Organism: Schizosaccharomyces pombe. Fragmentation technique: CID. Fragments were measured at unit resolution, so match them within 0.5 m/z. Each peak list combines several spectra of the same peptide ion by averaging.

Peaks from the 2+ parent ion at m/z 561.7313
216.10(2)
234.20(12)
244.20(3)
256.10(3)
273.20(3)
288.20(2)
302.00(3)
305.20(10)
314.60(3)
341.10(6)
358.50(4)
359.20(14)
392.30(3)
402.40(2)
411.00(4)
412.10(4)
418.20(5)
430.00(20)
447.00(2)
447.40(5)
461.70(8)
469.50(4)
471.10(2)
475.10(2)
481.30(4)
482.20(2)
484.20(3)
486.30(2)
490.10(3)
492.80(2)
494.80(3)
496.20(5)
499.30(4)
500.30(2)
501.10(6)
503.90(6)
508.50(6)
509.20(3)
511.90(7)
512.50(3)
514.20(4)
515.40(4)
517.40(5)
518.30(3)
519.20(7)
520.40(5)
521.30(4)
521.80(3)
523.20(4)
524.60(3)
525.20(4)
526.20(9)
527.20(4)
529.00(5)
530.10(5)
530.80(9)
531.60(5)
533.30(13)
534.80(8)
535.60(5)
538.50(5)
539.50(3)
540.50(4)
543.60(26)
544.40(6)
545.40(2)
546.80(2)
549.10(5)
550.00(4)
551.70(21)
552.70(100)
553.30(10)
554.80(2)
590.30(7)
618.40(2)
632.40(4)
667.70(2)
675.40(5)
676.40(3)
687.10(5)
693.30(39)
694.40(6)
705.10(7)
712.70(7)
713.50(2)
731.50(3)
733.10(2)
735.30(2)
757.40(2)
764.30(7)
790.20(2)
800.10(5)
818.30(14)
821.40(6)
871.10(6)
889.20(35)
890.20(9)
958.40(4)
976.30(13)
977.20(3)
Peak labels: 234.20 [y2 +SK]; 305.20 [y3 +A]; 418.20 [y4 +L]; 533.30 [y5 +D]; 693.30 [y6 +C(cam)]; 764.30 [y7 +A]; 821.40 [y8 +G]; 461.70 [y9²⁺ +T]; 302.00 [b3 +C(pyrocam)GT]; 359.20 [b4 +G]; 430.00 [b5 +A]; 590.30 [b6 +C(cam)]; 705.10 [b7 +D]; 818.30 [b8 +L]; 889.20 [b9 +A]; 976.30 [b10 +S]; 341.10 [b4-H2O]; 412.10 [b5-H2O]; 958.40 [b10-H2O]; 552.70 [precursor-H2O²⁺]; 694.40 [y6 iso1]; 890.20 [b9 iso1]; 977.20 [b10 iso1]
Ranking: {"C(pyrocam)GTGAC(cam)DLASK": "high, 99%"}
Cleavages seen: 9 of 10
Order not fixed by the main ion series: C1-G2